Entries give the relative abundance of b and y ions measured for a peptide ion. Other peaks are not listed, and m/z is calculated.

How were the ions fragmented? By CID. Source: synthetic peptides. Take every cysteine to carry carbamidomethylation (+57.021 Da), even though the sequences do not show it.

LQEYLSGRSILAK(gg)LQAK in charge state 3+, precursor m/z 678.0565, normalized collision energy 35
896.010(100%) (y15^2)|499.821(45%) (y8^2)|831.489(45%) (y14^2)|666.370(29%) (b12^2)|998.636(27%) (y8)
885.552(23%) (y7)|693.415(20%) (y12^2)|749.957(18%) (y13^2)|772.468(18%) (y6)|649.899(14%) (y11^2)
787.438(14%) (b13^2)|701.430(10%) (y5)|574.309(9%) (b10^2)|242.150(8%) (b2)|443.279(8%) (y7^2)
517.767(8%) (b9^2)|908.010(8%) (b15^2)|459.293(7%) (y4)|621.388(7%) (y10^2)|647.340(7%) (b5)
1034.526(7%) (b9)|371.193(6%) (b3)|630.851(6%) (b11^2)|734.372(6%) (b6)|843.981(6%) (b14^2)
943.528(6%) (b16^2)|1147.611(5%) (b10)|960.039(4%) (y16^2)|386.737(3%) (y6^2)|534.256(3%) (b4)
346.208(2%) (y3)|474.251(2%) (b8^2)|543.338(2%) (y9^2)|791.393(2%) (b7)|1260.695(2%) (b11)
1331.732(2%) (b12)|218.150(1%) (y2)|947.495(1%) (b8)

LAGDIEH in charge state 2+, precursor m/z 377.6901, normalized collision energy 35
570.252(100%) (y5)|185.128(35%) (b2)|641.289(18%) (y6)|513.230(5%) (y4)|357.177(3%) (b4)
398.203(3%) (y3)|156.077(2%) (y1)|242.150(2%) (b3)|321.148(2%) (y6^2)|285.119(1%) (y2)

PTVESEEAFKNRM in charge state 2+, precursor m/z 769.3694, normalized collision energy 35
670.319(100%) (y11^2)|1111.520(91%) (y9)|695.366(84%) (y5)|895.445(56%) (y7)|548.297(50%) (y4)
1240.563(48%) (y10)|720.843(40%) (y12^2)|694.844(39%) (b12^2)|1024.488(37%) (y8)|420.202(36%) (y3)
556.264(22%) (y9^2)|427.219(21%) (b4)|620.785(21%) (y10^2)|1339.631(19%) (y11)|843.373(16%) (b8)
990.441(11%) (b9)|1118.536(10%) (b10)|514.251(9%) (b5)|306.159(7%) (y2)|643.293(7%) (b6)
298.176(5%) (b3)|1440.679(4%) (y12)|1232.579(3%) (b11)|616.793(2%) (b11^2)|772.336(2%) (b7)
448.226(1%) (y7^2)|512.748(1%) (y8^2)

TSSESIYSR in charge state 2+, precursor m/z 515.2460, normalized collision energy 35
841.405(100%) (y7)|425.214(69%) (y3)|625.330(65%) (y5)|605.278(50%) (b6)|421.206(31%) (y7^2)
538.298(29%) (y4)|189.087(26%) (b2)|754.373(24%) (y6)|262.151(17%) (y2)|405.162(16%) (b4)
492.194(14%) (b5)|464.722(12%) (y8^2)|768.341(6%) (b7)|175.119(5%) (y1)|377.690(5%) (y6^2)
928.437(5%) (y8)|276.119(3%) (b3)|269.653(2%) (y4^2)|313.169(2%) (y5^2)|855.373(2%) (b8)

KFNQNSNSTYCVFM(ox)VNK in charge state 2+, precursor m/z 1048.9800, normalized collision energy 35
984.933(100%) (y16^2)|1443.632(52%) (b12)|913.427(33%) (y7)|1590.701(29%) (b13)|654.328(24%) (y5)
1184.533(24%) (b10)|1465.645(24%) (y12)|1021.470(19%) (b9)|1264.570(19%) (y10)|507.260(14%) (y4)
975.927(14%) (b16^2)|1076.490(14%) (y8)|1344.564(14%) (b11)|1378.613(14%) (y11)|1579.688(14%) (y13)
1836.804(14%) (b15)|360.224(10%) (y3)|689.810(10%) (y11^2)|753.396(10%) (y6)|833.390(10%) (b7)
869.372(10%) (b14^2)|1177.538(10%) (y9)|1737.736(10%) (b14)|518.272(5%) (b4)|920.422(5%) (b8)
1707.746(5%) (y14)|1821.789(5%) (y15)